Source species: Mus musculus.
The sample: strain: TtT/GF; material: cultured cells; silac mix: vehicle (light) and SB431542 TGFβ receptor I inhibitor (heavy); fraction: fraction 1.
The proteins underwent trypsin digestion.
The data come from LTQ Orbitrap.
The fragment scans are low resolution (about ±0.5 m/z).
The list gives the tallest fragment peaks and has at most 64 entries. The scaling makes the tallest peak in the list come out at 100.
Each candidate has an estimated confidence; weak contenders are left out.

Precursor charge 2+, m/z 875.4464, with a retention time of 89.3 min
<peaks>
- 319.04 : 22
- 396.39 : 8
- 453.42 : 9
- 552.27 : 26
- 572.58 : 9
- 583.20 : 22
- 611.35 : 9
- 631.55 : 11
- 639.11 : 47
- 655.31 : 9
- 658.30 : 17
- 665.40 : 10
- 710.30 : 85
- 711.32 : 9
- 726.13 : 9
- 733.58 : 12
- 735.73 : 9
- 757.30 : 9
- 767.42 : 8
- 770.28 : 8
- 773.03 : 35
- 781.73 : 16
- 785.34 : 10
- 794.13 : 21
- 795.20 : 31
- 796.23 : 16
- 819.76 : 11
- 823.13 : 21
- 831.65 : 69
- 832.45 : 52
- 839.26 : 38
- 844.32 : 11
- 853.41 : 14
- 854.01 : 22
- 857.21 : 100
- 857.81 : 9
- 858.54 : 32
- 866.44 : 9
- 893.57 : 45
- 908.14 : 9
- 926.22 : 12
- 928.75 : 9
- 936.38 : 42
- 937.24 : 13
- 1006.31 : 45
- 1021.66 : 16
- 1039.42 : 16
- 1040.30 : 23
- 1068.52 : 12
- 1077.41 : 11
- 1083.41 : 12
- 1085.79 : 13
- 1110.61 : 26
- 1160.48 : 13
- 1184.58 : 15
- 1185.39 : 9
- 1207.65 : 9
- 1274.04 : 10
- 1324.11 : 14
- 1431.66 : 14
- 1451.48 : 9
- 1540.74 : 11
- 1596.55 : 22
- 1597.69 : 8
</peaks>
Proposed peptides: {"EEVGEEAIVELVENGK[Label:13C(6)]": 0.99}
Modified residues: a heavy SILAC label on K16 | Backbone bonds with an ion: 7 of 15 | From protein: Myosin-9 (Myh9, Q8VDD5) | Location: 48-63 | Organism: Mus musculus | Order not fixed by the main ion series: E1-E6, V12-N14, G15-K16
Peak labels: 857.21 [b8] | 893.57 [y8] | 1006.31 [y9] | 839.26 [b8-H2O] | 552.27 [y5] | 794.13 [y7] | 1540.74 [b14] | 1077.41 [y10] | 665.40 [y6] | 866.44 [precursor-H2O^2] | 726.13 [b7-H2O]